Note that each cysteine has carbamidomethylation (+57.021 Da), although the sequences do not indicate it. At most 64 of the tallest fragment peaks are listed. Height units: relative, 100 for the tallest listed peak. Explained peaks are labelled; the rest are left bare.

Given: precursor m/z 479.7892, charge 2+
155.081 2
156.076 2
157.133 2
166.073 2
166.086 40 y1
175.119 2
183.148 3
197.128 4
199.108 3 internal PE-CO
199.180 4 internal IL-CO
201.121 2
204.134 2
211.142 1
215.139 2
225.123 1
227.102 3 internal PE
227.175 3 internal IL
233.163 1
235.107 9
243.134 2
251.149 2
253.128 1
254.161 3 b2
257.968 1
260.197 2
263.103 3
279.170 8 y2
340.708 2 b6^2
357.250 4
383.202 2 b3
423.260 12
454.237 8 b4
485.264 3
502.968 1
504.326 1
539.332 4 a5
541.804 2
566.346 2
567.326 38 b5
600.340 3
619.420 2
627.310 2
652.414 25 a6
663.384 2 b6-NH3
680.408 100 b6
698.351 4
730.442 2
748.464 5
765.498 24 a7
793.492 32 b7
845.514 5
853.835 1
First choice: RPEAILIF
Certainty: confident
PTMs: none; Mass error: -0.9 ppm; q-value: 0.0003; Species: Aquifex aeolicus; Neutral mass: 957.564 Da; Termini: one end was not made by the enzyme; Order not shown by the fragments: R1-P2

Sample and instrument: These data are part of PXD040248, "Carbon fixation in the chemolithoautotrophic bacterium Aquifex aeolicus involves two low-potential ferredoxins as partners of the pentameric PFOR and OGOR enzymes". Derived from Aquifex aeolicus. Sample details: strain: VF5; material: cells; medium: SME mineral medium with thiosulfate under H2/CO2; time: late exponential phase; extract: total protein extract (5% SDS), S-Trap digestion. For digestion, trypsin was used. Instrument used: Q Exactive. Fragmentation used: HCD.